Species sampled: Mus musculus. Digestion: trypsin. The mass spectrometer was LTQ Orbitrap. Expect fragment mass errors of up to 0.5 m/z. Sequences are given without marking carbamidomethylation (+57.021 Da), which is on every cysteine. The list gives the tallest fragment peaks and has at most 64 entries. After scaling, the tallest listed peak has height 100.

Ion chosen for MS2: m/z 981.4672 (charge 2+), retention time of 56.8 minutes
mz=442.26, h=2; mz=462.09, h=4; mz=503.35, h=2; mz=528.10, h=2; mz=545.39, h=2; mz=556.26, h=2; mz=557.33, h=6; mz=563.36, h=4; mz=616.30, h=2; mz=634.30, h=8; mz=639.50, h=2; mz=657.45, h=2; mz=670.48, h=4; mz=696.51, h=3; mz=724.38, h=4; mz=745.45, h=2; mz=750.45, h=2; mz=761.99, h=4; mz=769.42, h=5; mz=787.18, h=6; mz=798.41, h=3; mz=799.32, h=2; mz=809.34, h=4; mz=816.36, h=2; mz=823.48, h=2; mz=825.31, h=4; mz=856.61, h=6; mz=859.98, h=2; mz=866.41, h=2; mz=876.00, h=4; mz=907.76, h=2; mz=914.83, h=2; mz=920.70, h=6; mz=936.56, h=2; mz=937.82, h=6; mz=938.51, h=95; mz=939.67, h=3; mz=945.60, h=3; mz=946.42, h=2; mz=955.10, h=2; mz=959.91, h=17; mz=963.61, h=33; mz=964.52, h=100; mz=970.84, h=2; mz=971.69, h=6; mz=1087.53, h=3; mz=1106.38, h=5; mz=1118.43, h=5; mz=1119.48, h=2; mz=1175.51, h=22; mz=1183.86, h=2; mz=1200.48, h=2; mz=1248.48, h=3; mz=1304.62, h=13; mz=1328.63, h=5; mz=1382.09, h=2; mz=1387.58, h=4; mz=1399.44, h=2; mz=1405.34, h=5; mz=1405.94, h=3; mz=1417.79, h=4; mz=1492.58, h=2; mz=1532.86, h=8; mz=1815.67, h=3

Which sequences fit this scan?
  SNDIDLEGFDSVISSTEK(+6.02) | 99%

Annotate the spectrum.
b5-NH3 at 528.10, b5 at 545.39, y5 at 557.33, y6 at 670.48, b7 at 787.18, a8 at 816.36, y15^2+ at 823.48, y8 at 856.61, y9 at 971.69, b10 at 1106.38, y10 at 1118.43, y10 iso1 at 1119.48, y11 or b11-H2O at 1175.51, y12 at 1304.62, b13-H2O at 1387.58, y13 at 1417.79, b14 at 1492.58, y14 at 1532.86